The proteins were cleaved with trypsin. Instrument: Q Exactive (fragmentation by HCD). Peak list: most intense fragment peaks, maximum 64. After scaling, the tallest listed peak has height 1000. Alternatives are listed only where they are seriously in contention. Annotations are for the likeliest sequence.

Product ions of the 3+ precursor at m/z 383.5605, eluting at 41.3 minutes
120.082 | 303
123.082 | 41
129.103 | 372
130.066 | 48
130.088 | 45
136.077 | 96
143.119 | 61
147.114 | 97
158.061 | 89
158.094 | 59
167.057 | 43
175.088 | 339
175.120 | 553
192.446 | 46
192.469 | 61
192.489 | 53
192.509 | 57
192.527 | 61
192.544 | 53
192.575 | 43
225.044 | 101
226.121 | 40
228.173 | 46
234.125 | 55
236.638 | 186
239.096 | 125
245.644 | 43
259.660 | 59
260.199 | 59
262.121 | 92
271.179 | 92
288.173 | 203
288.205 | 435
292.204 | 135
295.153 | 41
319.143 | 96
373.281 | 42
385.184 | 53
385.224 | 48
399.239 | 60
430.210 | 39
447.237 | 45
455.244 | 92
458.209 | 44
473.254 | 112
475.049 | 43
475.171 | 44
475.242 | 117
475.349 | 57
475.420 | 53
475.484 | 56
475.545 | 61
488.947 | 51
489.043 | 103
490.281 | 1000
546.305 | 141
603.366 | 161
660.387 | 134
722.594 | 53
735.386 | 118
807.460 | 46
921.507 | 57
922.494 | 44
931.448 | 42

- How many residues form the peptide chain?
  It contains 9 residues.

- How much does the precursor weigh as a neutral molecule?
  A neutral mass of 1147.660 Da follows from (m/z − 1.00728) × 3.

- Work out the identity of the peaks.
  175.12 y1 +R; 288.21 y2 +L; 490.28 y3 +W[Oxidation]; 245.64 y3^2; 603.37 y4 +I; 660.39 y5 +G; 807.46 y6 +F; 921.51 y7 +N; 228.17 b2 +VK; 546.31 b5 +NFG; 158.09 y1-NH3; 271.18 y2-NH3; 473.25 y3-NH3; 234.13 internal-NF-CO; 262.12 internal-NF; 319.14 internal-NFG; 447.24 internal-KNFG; 120.08 immonium F

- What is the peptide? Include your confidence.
  VKNFGIW[Oxidation]LR (90%)

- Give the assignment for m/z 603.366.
  The signal at m/z 603.366 is annotated y4: the last 4 residues (IWLR), charge 1+.